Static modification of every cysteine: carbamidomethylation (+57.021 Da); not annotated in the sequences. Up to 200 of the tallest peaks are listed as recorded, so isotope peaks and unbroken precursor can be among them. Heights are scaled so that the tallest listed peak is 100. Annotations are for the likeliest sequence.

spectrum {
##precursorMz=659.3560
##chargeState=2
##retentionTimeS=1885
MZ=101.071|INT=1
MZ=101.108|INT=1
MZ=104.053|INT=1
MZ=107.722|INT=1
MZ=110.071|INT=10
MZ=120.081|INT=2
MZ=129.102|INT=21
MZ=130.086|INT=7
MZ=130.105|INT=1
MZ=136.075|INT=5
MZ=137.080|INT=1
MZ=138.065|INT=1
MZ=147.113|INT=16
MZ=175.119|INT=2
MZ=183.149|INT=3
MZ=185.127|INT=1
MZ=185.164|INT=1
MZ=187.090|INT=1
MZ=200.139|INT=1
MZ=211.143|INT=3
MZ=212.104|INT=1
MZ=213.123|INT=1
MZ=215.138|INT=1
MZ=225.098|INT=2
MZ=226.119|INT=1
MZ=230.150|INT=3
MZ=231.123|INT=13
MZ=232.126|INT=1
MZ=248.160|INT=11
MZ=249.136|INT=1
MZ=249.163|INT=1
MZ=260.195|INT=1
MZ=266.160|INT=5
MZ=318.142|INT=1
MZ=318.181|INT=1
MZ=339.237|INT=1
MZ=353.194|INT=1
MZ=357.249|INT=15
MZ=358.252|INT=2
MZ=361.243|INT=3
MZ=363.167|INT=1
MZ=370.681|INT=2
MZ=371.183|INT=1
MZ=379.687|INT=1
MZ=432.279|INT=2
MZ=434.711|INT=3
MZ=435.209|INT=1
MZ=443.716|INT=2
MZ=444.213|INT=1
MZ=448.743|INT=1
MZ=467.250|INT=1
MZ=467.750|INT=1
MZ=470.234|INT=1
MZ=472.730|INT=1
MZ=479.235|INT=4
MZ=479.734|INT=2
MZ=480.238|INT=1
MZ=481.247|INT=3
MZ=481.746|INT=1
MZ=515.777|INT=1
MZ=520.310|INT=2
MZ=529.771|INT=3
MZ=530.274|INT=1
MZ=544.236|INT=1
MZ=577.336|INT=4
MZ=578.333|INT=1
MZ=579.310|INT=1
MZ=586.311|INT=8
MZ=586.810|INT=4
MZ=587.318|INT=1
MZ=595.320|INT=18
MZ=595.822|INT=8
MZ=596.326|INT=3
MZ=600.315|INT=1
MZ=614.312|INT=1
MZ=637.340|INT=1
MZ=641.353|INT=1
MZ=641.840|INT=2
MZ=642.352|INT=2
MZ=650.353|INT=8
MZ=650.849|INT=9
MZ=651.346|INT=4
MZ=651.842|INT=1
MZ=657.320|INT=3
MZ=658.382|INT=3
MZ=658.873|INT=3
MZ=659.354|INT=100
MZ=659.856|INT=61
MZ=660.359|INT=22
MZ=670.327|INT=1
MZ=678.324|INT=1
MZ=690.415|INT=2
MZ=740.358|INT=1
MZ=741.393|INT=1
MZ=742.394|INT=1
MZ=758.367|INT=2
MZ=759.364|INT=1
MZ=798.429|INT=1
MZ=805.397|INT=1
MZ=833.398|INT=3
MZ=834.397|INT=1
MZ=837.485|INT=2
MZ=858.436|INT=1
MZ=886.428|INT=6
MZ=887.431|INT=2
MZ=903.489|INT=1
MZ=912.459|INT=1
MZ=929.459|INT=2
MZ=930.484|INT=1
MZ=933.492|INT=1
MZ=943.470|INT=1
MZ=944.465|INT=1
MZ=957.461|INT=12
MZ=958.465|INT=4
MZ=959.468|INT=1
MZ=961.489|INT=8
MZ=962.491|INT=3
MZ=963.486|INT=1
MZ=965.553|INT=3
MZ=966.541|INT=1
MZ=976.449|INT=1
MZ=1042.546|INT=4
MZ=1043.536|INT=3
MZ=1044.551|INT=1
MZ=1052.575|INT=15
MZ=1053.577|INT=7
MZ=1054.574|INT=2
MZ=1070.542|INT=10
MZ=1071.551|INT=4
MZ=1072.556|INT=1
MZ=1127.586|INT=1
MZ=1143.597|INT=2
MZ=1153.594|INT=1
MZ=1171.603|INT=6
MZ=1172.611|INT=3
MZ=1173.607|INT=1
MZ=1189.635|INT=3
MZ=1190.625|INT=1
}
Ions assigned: 101.071 -> imm. Q, 101.108 -> imm. K, 129.102 -> y1-H2O, 130.086 -> y1-NH3, 130.105 -> y1-H2O 13C, 147.113 -> y1, 230.150 -> y2-H2O, 248.160 -> y2, 249.163 -> y2 13C, 361.243 -> y3, 370.681 -> b6-H2O(2+), 371.183 -> b6-H2O(2+) 13C, 379.687 -> b6(2+), 432.279 -> y4, 434.711 -> b7-H2O(2+), 435.209 -> b7-H2O(2+) 13C, 443.716 -> b7(2+), 444.213 -> b7(2+) 13C, 470.234 -> b8-H2O(2+), 479.235 -> b8(2+), 479.734 -> b8(2+) 13C, 480.238 -> b8(2+) 13C2, 544.236 -> b4, 650.353 -> precursor-H2O(2+), 650.849 -> precursor-H2O(2+) 13C, 651.346 -> precursor-H2O(2+) 13C2, 651.842 -> precursor-H2O(2+) 13C3, 657.320 -> b5, 659.354 -> precursor(2+), 659.856 -> precursor(2+) 13C, 660.359 -> precursor(2+) 13C2, 740.358 -> b6-H2O, 758.367 -> b6, 759.364 -> b6 13C, 858.436 -> a7, 886.428 -> b7, 887.431 -> b7 13C, 957.461 -> b8, 958.465 -> b8 13C, 959.468 -> b8 13C2, 1042.546 -> a9, 1070.542 -> b9, 1071.551 -> b9 13C, 1072.556 -> b9 13C2, 1143.597 -> y10-H2O, 1153.594 -> b10-H2O, 1171.603 -> b10, 1172.611 -> b10 13C, 1173.607 -> b10 13C2
Interpretation: REEELTQALTK
How sure: 0.99
Mods: none; Elemental formula: C55H96N16O21; Monoisotopic mass: 1316.6936 Da; Mass error: +2.9 ppm; Matched intensity: 62%
Probable co-eluting peptide: KHSQFIGYPIK [z=2] - 260.195 -> y2, 266.160 -> b2, 353.194 -> b3, 357.249 -> y3, 520.310 -> y4, 577.336 -> y5, 690.415 -> y6, 798.429 -> b7, 837.485 -> y7, 961.489 -> b8, 1052.575 -> y9, 1189.635 -> y10

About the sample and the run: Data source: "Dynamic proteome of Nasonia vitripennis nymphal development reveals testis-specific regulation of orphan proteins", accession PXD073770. Sample organism: Nasonia vitripennis. Digestion: trypsin. Acquisition was done on Q Exactive HF.